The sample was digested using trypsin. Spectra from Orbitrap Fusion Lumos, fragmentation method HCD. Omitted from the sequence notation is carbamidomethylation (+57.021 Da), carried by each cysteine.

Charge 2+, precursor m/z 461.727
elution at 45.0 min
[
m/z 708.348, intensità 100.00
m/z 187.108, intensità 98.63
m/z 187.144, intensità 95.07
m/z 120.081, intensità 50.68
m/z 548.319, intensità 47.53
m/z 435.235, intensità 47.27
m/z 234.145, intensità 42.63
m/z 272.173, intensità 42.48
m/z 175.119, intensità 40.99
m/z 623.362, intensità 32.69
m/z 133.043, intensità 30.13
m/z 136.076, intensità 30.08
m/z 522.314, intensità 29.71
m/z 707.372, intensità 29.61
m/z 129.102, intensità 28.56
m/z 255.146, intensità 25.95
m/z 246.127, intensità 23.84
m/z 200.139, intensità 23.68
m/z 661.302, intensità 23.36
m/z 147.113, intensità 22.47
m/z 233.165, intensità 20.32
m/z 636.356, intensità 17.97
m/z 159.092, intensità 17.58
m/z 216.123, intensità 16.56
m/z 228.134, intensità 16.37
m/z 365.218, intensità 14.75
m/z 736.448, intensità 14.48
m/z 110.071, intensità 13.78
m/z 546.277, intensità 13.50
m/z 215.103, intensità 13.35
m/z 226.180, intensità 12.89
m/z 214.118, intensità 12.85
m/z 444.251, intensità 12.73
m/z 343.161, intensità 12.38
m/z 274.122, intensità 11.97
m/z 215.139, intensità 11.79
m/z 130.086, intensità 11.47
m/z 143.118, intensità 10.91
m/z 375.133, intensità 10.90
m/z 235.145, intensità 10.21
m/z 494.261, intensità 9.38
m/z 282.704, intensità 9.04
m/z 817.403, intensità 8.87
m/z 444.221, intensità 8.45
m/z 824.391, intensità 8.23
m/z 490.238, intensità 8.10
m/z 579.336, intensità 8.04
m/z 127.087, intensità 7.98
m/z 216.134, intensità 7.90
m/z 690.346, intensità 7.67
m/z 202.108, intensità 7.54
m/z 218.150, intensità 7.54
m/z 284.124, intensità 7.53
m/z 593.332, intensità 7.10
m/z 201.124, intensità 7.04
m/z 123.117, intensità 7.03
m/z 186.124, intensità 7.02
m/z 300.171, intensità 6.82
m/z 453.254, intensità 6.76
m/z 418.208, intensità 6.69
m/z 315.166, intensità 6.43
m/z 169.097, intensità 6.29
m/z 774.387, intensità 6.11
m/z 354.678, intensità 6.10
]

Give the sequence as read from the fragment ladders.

The 2+ precursor at m/z 461.727 corresponds to a neutral mass of 921.439 Da.

For the y series, read from the C-terminus and start from water plus a proton (19.018):
y1 175.119: +156.101 = R
y2 272.173: +97.054 = P
y3 435.235: +163.062 = Y
y4 548.319: +113.084 = L/I
y5 708.348: +160.029 = C(+57.02)
From the end of the y ladder to the whole peptide (MH+): 214.10 = a gap consistent with D + V

b series | from N-terminus | start H+ (1.007):
b2 215.103: +214.096 = a gap consistent with D + V
b3 375.133: +160.030 = C(+57.02)

Sequence with mass gaps: <gap 214.096>CLYPR. L stands for leucine or isoleucine, which have the same mass.

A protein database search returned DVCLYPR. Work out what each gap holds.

- DV: calculated 214.095, observed 214.096
Peptide mass: 921.438 Da (calculated).

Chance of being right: 99%
Matched peaks: 133.043 -> Imm-C(cam) | 136.076 -> Imm-Y | 175.119 -> y1 | 187.108 -> a2 | 215.103 -> b2 | 255.146 -> y2-NH3 | 272.173 -> y2 | 354.678 -> y5^2 | 375.133 -> b3 | 418.208 -> y3-NH3 | 435.235 -> y3 | 548.319 -> y4 | 708.348 -> y5